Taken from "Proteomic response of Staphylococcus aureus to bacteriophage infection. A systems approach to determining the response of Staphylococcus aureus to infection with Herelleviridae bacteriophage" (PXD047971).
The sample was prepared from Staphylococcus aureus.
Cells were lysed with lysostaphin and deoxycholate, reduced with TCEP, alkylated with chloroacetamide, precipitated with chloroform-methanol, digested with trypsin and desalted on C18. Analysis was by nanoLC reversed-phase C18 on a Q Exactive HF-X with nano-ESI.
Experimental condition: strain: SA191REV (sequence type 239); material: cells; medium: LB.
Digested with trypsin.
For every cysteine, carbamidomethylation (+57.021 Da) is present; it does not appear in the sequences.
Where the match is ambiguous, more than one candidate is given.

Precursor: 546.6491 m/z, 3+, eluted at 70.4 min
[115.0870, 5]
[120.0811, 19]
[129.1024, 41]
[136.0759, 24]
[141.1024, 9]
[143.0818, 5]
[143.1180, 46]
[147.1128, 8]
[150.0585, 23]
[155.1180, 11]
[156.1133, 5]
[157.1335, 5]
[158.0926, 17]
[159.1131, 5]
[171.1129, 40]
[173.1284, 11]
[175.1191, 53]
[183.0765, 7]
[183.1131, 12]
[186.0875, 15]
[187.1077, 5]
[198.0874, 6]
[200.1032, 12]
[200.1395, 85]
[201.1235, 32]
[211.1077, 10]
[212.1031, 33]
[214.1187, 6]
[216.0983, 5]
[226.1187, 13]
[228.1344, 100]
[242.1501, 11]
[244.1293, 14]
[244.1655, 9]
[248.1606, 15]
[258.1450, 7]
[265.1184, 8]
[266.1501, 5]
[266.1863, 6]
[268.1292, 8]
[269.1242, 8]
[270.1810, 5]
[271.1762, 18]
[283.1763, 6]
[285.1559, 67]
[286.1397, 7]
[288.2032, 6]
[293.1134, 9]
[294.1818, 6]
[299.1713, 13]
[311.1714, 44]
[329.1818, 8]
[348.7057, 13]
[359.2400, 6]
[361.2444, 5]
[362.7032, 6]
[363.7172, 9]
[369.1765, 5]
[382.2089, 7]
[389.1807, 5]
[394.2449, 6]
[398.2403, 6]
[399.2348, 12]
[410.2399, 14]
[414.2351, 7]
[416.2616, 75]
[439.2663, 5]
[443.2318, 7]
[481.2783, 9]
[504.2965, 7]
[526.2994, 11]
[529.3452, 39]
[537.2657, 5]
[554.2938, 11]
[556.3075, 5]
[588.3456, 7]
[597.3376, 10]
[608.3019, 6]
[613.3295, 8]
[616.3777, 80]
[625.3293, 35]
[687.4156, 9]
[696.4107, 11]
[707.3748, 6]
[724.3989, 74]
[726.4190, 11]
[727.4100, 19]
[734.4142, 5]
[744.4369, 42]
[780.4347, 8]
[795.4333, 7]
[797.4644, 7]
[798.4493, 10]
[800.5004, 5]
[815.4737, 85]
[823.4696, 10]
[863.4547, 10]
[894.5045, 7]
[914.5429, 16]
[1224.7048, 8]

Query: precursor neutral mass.
Taking the proton mass 1.00728 off the m/z and then multiplying by 3 gives 1636.925 Da.

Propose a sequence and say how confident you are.
VADKPNVVAQSLGALR (prob. 99%)

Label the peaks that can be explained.
| m/z | ion |
|---|---|
| 175.1191 | y(1) |
| 288.2032 | y(2) |
| 359.2400 | y(3) |
| 416.2616 | y(4) |
| 529.3452 | y(5) |
| 616.3777 | y(6) |
| 744.4369 | y(7) |
| 815.4737 | y(8) |
| 914.5429 | y(9) |
| 1224.7048 | y(12) |
| 734.4142 | y(14)^2 |
| 171.1129 | b(2) |
| 286.1397 | b(3) |
| 414.2351 | b(4) |
| 625.3293 | b(6) |
| 724.3989 | b(7) |
| 362.7032 | b(7)^2 |
| 823.4696 | b(8) |
| 894.5045 | b(9) |
| 158.0926 | y(1)-17 |
| 271.1762 | y(2)-17 |
| 399.2348 | y(4)-17 |
| 726.4190 | y(7)-18 |
| 727.4100 | y(7)-17 |
| 363.7172 | y(7)-18^2 |
| 797.4644 | y(8)-18 |
| 798.4493 | y(8)-17 |
| 268.1292 | b(3)-18 |
| 608.3019 | b(6)-17 |
| 707.3748 | b(7)-17 |
| 143.1180 | a(2) |
| 258.1450 | a(3) |
| 597.3376 | a(6) |
| 173.1284 | int SL-28 |
| 183.1131 | int SL-18 |
| 198.0874 | int QS-18 |
| 200.1032 | int AQ |
| 201.1235 | int SL |
| 212.1031 | int PN |
| 214.1187 | int NV |
| 216.0983 | int QS |
| 242.1501 | int LGA |
| 244.1293 | int DK |
| 270.1810 | int VVA |
| 299.1713 | int VAQ |
| 311.1714 | int PNV |
| 329.1818 | int QSL |
| 398.2403 | int VVAQ |
| 410.2399 | int PNVV |
| 439.2663 | int KPNV |
| 481.2783 | int PNVVA |

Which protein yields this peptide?
Aspartate--tRNA ligase (aspS, P67014), residues 397 to 412.

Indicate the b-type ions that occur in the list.
b2, b3, b4, b6, b7, b8 and b9.

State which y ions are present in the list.
y1, y2, y3, y4, y5, y6, y7, y8, y9, y12 and y14.

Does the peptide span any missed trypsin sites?
Zero missed sites.